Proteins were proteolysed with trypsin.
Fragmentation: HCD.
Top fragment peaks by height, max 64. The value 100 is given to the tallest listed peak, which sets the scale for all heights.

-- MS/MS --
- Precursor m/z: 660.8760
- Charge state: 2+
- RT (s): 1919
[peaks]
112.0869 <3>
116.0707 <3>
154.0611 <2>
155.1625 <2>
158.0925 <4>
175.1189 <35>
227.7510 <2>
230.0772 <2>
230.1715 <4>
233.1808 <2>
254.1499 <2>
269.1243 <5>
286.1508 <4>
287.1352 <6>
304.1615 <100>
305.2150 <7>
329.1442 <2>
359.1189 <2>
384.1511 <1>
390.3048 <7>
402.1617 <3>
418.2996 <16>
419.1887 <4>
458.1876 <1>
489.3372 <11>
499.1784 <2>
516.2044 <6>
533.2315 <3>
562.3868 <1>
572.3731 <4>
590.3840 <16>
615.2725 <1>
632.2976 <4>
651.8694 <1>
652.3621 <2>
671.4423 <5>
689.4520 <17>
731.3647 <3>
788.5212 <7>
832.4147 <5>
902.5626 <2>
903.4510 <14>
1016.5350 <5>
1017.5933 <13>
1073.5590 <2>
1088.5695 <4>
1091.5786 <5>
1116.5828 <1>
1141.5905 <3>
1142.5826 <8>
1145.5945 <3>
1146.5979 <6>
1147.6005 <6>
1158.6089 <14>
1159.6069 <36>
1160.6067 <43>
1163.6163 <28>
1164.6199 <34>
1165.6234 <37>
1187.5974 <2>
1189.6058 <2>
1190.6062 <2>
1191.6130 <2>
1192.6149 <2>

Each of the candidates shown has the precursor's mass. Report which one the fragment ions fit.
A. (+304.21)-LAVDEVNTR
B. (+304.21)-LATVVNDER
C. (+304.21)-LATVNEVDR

Chosen: B ((+304.21)-LATVVNDER).

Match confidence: 0.99
Peak annotations:
304.1615: y2+
175.1189: y1+
689.4520: b4+
590.3840: b3+
418.2996: b1+
903.4510: y8+
1017.5933: b7+
489.3372: b2+
788.5212: b5+
305.2150: intact tag
390.3048: a1+
516.2044: y4-NH3+
287.1352: y2-NH3+
671.4423: b4-H2O+
832.4147: y7+
158.0925: y1-NH3+
286.1508: y2-H2O+
572.3731: b3-H2O+
632.2976: y5+
419.1887: y3+
112.0869: imm R-NH3
731.3647: y6+
533.2315: y4+
402.1617: y3-NH3+
230.0772: int. ND
652.3621: p-NH3++
329.1442: int. VND
902.5626: b6+
359.1189: int. NDE
562.3868: a3+
458.1876: int. VNDE
651.8694: p-H2O++
615.2725: y5-NH3+